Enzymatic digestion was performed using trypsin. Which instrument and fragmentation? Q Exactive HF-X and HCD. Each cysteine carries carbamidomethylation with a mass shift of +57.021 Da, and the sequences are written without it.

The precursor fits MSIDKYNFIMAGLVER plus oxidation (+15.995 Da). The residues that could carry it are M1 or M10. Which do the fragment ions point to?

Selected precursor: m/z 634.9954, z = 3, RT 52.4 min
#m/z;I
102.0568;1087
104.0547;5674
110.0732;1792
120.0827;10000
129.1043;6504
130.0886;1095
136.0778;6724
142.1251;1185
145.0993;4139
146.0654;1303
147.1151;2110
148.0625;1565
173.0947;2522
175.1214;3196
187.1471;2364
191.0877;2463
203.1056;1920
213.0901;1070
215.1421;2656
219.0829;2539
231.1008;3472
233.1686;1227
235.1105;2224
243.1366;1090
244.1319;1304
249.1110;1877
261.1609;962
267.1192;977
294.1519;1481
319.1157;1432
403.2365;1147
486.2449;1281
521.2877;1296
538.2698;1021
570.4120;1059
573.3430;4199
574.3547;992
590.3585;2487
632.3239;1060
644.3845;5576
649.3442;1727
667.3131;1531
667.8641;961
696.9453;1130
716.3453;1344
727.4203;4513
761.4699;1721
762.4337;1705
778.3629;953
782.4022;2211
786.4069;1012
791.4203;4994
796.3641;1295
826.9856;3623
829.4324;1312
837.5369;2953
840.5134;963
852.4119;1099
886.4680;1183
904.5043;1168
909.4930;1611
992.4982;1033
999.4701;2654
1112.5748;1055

M10 is the site: MSIDKYNFIM(ox)AGLVER. b2+ at 219.0829, y7+ at 791.4203 and b8+ at 999.4701 can be explained by M10 but not by M1.

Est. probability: 0.99
Explained peaks: {"y1+": 175.1214, "y3+": 403.2365, "y5+": 573.3430, "y6+": 644.3845, "y7+": 791.4203, "y8+": 904.5043, "y13++": 786.4069, "y15++": 886.4680, "b2+": 219.0829, "b7+": 852.4119, "b8+": 999.4701, "y7-CH4SO+": 727.4203, "a2+": 191.0877, "int. YNFI": 538.2698, "immonium E": 102.0568, "immonium M": 104.0547, "immonium F": 120.0827, "immonium Y": 136.0778}